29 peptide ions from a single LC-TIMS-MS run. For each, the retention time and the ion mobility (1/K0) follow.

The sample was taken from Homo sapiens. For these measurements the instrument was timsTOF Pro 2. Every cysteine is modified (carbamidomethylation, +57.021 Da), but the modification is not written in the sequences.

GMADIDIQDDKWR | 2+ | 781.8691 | 61.1 min | 1.099
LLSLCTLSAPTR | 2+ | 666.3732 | 70.2 min | 0.972
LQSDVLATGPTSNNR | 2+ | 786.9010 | 47.3 min | 1.052
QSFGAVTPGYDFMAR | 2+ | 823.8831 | 74.4 min | 1.096
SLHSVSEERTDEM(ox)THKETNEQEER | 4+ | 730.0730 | 14.4 min | 0.904
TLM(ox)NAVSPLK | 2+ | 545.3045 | 46.9 min | 0.907
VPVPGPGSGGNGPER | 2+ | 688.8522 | 38.6 min | 0.969
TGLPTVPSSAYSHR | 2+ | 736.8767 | 49.1 min | 1.023
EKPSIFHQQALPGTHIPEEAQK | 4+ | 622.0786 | 53.9 min | 0.985
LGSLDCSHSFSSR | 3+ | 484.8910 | 40.6 min | 0.840
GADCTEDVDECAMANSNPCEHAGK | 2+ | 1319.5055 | 44.8 min | 1.315
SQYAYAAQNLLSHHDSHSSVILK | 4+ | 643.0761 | 59.6 min | 0.965
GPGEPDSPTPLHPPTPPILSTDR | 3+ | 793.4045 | 71.3 min | 0.960
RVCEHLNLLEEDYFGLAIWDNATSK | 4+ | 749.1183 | 94.0 min | 0.872
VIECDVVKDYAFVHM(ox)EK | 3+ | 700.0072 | 60.2 min | 0.987
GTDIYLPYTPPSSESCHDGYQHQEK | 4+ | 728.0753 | 57.9 min | 0.986
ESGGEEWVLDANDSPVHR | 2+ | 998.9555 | 61.6 min | 1.172
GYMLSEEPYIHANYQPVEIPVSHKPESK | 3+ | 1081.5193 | 73.9 min | 1.130
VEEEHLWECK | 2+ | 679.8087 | 42.7 min | 0.992
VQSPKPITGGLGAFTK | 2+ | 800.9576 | 57.8 min | 1.074
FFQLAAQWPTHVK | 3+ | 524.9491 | 73.3 min | 0.855
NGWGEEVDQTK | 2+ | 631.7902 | 40.5 min | 0.953
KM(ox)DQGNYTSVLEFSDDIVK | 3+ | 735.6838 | 77.5 min | 1.018
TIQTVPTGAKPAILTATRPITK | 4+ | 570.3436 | 59.4 min | 0.930
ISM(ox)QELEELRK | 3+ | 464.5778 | 46.3 min | 0.767
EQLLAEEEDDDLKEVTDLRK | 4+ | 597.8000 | 69.5 min | 0.894
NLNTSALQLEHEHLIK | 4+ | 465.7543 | 58.9 min | 0.802
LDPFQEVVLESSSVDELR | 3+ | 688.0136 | 95.9 min | 0.952
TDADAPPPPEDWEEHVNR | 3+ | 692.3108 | 55.2 min | 0.898